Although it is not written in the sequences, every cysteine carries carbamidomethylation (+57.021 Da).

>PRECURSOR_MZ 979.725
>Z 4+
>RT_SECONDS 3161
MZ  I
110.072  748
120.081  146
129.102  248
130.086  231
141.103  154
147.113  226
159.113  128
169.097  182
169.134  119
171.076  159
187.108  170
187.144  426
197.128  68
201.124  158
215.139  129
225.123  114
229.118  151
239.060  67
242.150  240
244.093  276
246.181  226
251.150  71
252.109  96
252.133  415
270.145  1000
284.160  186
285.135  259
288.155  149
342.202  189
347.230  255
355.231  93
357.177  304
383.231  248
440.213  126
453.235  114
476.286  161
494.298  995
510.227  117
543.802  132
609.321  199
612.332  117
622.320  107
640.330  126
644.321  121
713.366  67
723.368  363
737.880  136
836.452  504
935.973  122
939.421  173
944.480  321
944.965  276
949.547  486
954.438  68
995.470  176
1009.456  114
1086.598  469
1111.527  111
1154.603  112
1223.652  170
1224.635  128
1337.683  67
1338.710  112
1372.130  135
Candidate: STLQDLLFHSDCVTLHCGLNEHNHHLINDFTVK with an M+1 precursor
Confidence: fairly high
Other contenders: n/a
PTMs: only the fixed ones; Calculated mass: 3913.8628 Da; Bond coverage: 13 of 32; Species: Homo sapiens; Observed mass: 3914.871 Da (M+1 peak); Stretches of unproven order: S1-C17, G18-E21
Annotation: {"y1 +K": 147.113, "y2 +V": 246.181, "y3 +T": 347.230, "y4 +F": 494.298, "y5 +D": 609.321, "y6 +N": 723.368, "y7 +I": 836.452, "y8 +L": 949.547, "y9 +H": 1086.598, "y9^2+": 543.802, "y10 +H": 1223.652, "y10^2+": 612.332, "y11 +N": 1337.683, "y12^2+ +H": 737.880, "y16^2+": 944.480, "y1-H2O": 129.102, "y1-NH3": 130.086, "y4-H2O": 476.286, "y16-NH3^2+": 935.973, "b2-H2O": 171.076, "b3-H2O": 284.160, "b6-H2O": 640.330, "internal TL-CO": 187.144, "internal TL-H2O": 197.128, "internal VT": 201.124, "internal TL": 215.139, "internal DL": 229.118, "internal LQ": 242.150, "internal QD": 244.093, "internal LH": 251.150, "internal HN": 252.109, "internal FH": 285.135, "internal DLL": 342.202, "internal LQD": 357.177, "imm(H)": 110.072, "imm(F)": 120.081}

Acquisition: The sample under study is from Homo sapiens. Precursors were fragmented using HCD.